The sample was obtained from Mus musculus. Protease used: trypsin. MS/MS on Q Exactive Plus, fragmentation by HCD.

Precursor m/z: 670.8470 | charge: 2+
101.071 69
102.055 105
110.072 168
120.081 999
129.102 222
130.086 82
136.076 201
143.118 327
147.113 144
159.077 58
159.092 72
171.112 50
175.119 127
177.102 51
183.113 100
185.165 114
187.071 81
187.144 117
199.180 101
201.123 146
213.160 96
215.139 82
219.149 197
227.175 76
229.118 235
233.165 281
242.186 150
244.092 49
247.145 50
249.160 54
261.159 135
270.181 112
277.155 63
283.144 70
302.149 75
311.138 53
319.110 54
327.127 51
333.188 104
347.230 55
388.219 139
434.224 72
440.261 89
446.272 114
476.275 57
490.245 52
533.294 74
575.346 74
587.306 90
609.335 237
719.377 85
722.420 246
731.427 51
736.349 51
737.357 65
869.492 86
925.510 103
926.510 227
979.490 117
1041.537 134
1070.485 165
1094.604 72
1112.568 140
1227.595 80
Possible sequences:
1. LDADGFLYITGR (prob. 99%)
Molecular formula: C61H93N15O19
Calculated monoisotopic mass: 1339.6772 Da
Precursor mass error: +1.7 ppm
Bond coverage: 10 of 11
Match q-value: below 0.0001
Protein's organism: Mus musculus
Residues the ladder does not order: T10-G11
Ion assignments:
  120.081 imm(F)
  136.076 imm(Y)
  175.119 y1
  201.123 a2
  229.118 b2
  244.092 internal ADG
  333.188 y3
  446.272 y4
  609.335 y5
  722.420 y6
  869.492 y7
  926.510 y8
  1041.537 y9
  1112.568 y10
  1227.595 y11